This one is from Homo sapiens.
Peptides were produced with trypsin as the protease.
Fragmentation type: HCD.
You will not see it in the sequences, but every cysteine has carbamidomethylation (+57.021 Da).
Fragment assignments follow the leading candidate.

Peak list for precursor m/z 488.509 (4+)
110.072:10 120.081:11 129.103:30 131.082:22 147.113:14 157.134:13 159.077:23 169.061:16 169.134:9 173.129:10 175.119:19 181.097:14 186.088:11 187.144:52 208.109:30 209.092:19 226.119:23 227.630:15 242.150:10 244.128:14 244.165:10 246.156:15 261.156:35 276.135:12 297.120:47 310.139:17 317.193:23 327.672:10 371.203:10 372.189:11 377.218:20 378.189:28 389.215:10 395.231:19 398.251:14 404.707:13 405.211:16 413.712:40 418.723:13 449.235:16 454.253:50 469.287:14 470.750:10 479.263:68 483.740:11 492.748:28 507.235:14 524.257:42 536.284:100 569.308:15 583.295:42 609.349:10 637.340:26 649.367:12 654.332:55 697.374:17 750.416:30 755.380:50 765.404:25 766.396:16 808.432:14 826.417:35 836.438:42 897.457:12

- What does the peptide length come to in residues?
  Residue count: 19.

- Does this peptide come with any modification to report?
  None to report.

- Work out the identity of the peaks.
  175.12 y1, 246.16 y2, 317.19 y3, 454.25 y4, 227.63 y4²⁺, 583.30 y5, 654.33 y6, 327.67 y6²⁺, 755.38 y7, 378.19 y7²⁺, 826.42 y8, 413.71 y8²⁺, 897.46 y9, 449.24 y9²⁺, 492.75 y10²⁺, 404.71 y8-H2O²⁺, 483.74 y10-H2O²⁺, 169.06 b2-H2O, 297.12 b3-H2O, 524.26 b5-H2O, 637.34 b6-H2O, 765.40 b7-H2O, 836.44 b8-H2O, 418.72 b8-H2O²⁺, 159.08 a2, 186.09 int(GQ), 226.12 int(AAT-H2O), 242.15 int(LQ), 244.13 int(AAT), 398.25 int(RLQ), 469.29 int(QARL), 110.07 H immonium

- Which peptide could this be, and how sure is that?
  EGQARLQALSAATAEHAAR
Est. probability: 99%